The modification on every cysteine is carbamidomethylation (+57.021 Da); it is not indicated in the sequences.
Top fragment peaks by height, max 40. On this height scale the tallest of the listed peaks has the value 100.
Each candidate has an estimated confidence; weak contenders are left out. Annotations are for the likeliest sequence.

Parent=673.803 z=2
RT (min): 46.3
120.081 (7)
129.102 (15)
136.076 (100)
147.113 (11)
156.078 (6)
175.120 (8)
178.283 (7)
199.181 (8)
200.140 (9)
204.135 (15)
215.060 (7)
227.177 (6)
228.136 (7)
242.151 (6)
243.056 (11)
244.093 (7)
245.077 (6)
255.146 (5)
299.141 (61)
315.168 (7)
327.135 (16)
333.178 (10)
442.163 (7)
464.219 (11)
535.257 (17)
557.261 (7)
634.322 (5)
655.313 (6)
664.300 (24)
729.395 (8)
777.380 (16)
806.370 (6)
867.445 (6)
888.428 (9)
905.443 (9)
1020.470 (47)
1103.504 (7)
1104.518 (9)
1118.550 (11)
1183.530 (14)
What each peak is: 147.113: y1; 204.135: y2; 333.178: y3; 464.219: y4; 535.257: y5; 664.300: y6; 777.380: y7; 905.443: y8; 1020.470: y9; 1183.530: y10; 327.135: b2; 442.163: b3; 129.102: y1-H2O; 315.168: y3-H2O; 299.141: a2; 242.151: internal-QL; 244.093: internal-DQ; 136.076: immonium Y
Rank 1: YYDQLEAMEGK, probability 99%
Modified residues: none; Theoretical neutral mass: 1345.5860 Da; Matched intensity: 71%; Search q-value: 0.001; Order not fixed by the main ion series: none

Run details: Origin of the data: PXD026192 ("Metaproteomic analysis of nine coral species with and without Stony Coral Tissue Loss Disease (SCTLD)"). Coral skeleton with tissue was lysed in 5% SDS by brushing and tip sonication, then reduced (DTT), alkylated (CAA) and trypsin-digested on micro S-traps; label-free bottom-up LC-MS/MS on an Orbitrap Fusion Lumos. Sample details: organism: Diploria labyrinthiformis; material: coral nubbin (tissue with skeleton). Cleaved with trypsin. These spectra were measured on Orbitrap Fusion Lumos.